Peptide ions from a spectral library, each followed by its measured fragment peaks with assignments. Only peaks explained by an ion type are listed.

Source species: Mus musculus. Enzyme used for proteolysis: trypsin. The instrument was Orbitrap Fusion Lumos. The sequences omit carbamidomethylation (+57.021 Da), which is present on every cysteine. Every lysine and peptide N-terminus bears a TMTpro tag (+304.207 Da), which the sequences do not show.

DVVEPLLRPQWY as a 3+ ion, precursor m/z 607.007
136.08 22 Y immonium
159.09 21 W immonium
182.08 8 y1
183.15 15 int(PL-CO)
211.14 8 int(PL)
226.12 12 int(PQ)
305.21 8 whole tag
368.16 4 y2
412.20 5 int(PQW)
420.24 65 b1
480.33 11 int(PLLR)
491.31 16 a2
519.31 100 b2
590.38 9 a3
593.27 8 y4
618.38 64 b3
705.44 16 int(PLLRPQ)
719.43 6 a4
732.35 5 y5-NH3
747.42 47 b4
749.37 13 y5
845.43 4 y6-NH3
862.46 42 y6
975.54 26 y7
1055.57 6 y8-NH3
1072.59 86 y8
1183.62 7 y9-H2O
1201.63 8 y9
1226.74 4 b8
1423.86 10 a10
1451.85 9 b10
Posterior probability: 0.99

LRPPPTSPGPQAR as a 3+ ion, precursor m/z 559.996
112.09 8 R-NH3 immonium
157.11 5 y1-H2O
158.09 12 y1-NH3
175.12 35 y1
305.21 29 whole tag
380.19 5 int(PGPQ)
418.30 12 b1
451.23 6 int(PGPQA)
471.27 5 y4
528.29 8 y5
557.37 33 b2-NH3
574.40 13 b2
608.32 13 y6-NH3
625.34 25 y6
654.43 15 b3-NH3
712.37 7 y7
750.49 7 b4-H2O
813.42 11 y8
910.47 35 y9
1007.53 35 y10
1053.64 12 b7
1087.56 4 y11-NH3
1104.58 100 y11
1207.71 47 b9
1677.97 80 prec
Posterior probability: 0.99

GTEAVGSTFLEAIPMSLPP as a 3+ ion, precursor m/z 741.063
116.07 12 y1
120.08 29 F immonium
201.11 7 int(PM-CO)
213.12 100 y2
229.10 9 int(PM)
233.16 5 int(FL-CO)
243.13 7 int(LE)
261.16 5 int(FL)
298.12 27 int(PMS-H2O)
305.21 12 whole tag
314.17 5 int(LEA)
316.13 13 int(PMS)
429.22 4 int(IPMS)
592.33 18 b3
663.36 62 b4
762.43 55 b5
819.45 46 b6
888.47 17 b7-H2O
906.48 13 b7
989.52 50 b8-H2O
1007.53 15 b8
1136.59 32 b9-H2O
1154.60 12 b9
1267.69 4 b10
1396.72 8 b11
1467.76 8 b12
Posterior probability: 0.99